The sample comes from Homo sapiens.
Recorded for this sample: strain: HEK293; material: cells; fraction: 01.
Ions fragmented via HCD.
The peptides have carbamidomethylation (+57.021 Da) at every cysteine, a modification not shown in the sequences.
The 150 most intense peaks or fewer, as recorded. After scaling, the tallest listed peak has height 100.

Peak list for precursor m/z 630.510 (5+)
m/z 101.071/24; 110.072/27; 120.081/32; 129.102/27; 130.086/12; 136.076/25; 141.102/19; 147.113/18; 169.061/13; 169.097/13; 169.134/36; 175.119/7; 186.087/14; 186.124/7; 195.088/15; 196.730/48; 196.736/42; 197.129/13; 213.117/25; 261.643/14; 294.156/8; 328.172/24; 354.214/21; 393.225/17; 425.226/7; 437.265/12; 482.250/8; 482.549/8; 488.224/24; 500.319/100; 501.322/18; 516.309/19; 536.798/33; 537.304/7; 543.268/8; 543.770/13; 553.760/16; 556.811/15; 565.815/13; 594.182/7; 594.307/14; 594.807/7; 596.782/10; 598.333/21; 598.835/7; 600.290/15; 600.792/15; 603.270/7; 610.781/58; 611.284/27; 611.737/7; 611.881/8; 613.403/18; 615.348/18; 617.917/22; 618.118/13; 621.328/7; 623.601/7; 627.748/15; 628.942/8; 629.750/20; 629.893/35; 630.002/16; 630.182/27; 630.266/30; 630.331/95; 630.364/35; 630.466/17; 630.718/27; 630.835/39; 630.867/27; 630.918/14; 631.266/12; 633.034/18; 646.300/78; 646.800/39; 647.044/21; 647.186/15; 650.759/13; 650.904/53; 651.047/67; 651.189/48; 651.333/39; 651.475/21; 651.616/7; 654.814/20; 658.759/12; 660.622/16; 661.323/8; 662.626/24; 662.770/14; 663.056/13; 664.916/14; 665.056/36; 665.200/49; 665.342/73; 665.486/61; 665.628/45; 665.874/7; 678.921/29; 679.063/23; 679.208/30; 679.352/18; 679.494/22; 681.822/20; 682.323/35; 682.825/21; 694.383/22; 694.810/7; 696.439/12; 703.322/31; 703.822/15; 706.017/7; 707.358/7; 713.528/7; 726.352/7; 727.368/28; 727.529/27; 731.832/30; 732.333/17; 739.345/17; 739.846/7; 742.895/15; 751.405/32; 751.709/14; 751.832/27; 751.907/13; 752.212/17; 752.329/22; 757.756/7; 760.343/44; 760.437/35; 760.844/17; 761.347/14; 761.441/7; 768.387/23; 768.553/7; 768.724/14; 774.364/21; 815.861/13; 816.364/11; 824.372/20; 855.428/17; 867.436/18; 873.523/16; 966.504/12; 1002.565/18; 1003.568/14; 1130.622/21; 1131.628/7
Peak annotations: {"328.172": "b4", "425.226": "b5 +P", "213.117": "b5++", "261.643": "b6++ +P", "707.358": "b8 +GQ", "553.760": "b11++ +FHD", "610.781": "b12++ +N", "646.300": "b13++ +A", "703.322": "b14++ +N", "731.832": "b15++ +G", "488.224": "b15+++", "760.343": "b16++ +G", "824.372": "b17++ +Q", "694.810": "b14-NH3++", "751.832": "b16-NH3++", "815.861": "b17-NH3++", "101.071": "Q immonium", "110.072": "H immonium", "120.081": "F immonium", "611.284": "b12++ iso1", "646.800": "b13++ iso1", "703.822": "b14++ iso1", "732.333": "b15++ iso1", "752.329": "b16-NH3++ iso1", "760.844": "b16++ iso1", "761.347": "b16++ iso2", "816.364": "b17-NH3++ iso1"}
Candidates, best first:
1) GRGGPPGQFHDNANGGQNGTVQEIM(ox)IPAGKAG	0.90
Mods: oxidation on M25
Elemental formula: C131H206N44O45S
Calculated monoisotopic mass: 3147.4904 Da
Matched intensity: 21%
Protein match: Far upstream element-binding protein 2 (KHSRP, Q92945)
Organism: Homo sapiens
Residues whose order the peaks leave open: G1-G4, G7-Q8, F9-D11, N18-G32